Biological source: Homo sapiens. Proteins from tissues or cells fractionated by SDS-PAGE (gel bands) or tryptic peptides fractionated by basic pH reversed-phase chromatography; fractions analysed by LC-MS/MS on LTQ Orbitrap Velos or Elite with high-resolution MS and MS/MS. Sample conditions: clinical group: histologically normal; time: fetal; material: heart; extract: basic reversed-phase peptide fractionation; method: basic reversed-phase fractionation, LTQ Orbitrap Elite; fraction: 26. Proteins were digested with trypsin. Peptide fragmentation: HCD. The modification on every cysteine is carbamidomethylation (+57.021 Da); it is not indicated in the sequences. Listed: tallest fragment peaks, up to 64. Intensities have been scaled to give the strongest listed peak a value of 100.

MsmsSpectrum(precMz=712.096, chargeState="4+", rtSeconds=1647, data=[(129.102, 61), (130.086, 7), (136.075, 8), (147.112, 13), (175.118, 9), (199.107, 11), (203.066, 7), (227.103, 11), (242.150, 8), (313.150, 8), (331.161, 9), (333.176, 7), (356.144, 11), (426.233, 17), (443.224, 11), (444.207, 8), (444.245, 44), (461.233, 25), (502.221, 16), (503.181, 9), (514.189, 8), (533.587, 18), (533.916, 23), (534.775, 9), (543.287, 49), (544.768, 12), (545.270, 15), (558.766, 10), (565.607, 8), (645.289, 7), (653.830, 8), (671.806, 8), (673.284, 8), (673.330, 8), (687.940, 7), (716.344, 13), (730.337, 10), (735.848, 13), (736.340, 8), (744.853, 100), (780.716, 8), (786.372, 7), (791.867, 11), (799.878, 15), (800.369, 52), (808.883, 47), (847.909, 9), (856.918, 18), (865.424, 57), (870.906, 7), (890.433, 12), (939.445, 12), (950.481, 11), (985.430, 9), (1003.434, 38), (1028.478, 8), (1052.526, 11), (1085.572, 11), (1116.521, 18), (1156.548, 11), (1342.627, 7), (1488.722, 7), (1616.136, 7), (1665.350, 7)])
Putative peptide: SDKLPEEM(ox)GLLQGSSGDKRAPGDQGEK
Estimated probability: 99%
Other contenders: nothing close
Intensity explained: 78% | Protein: Cell surface glycoprotein MUC18 (MCAM, P43121) | Protein positions: 614-640 | Neutral mass: 2844.355 Da | Order not shown by the fragments: S1-D2, P5-M8, S14-D17, K18-A20, P21-D23, G25-E26
Assignments:
- y1-H2O, 129.102
- y1-NH3, 130.086
- y1, 147.112
- int PE-CO, 199.107
- b2, 203.066
- int PE, 227.103
- int LQ, 242.150
- b3-H2O, 313.150
- b3, 331.161
- y3, 333.176
- int PEE, 356.144
- b4-H2O, 426.233
- y4-H2O, 443.224
- y4-NH3, 444.207
- b4, 444.245
- y4, 461.233
- b9^2, 502.221
- int PEEM(ox), 503.181
- y10-NH3^2, 534.775
- y10^2, 543.287
- b10^2, 558.766
- int PEEM(ox)GL, 673.284
- y14^2, 716.344
- y7, 730.337
- y15-H2O^2, 735.848
- y15-NH3^2, 736.340
- y15^2, 744.853
- b15-NH3^2, 786.372
- y16-H2O^2, 799.878
- y16-NH3^2, 800.369
- y16^2, 808.883
- y17-NH3^2, 856.918
- y17^2, 865.424
- b9-CH4SO, 939.445
- y19^2, 950.481
- b9-H2O, 985.430
- b9, 1003.434
- b10-CH4SO, 1052.526
- y10, 1085.572
- b10, 1116.521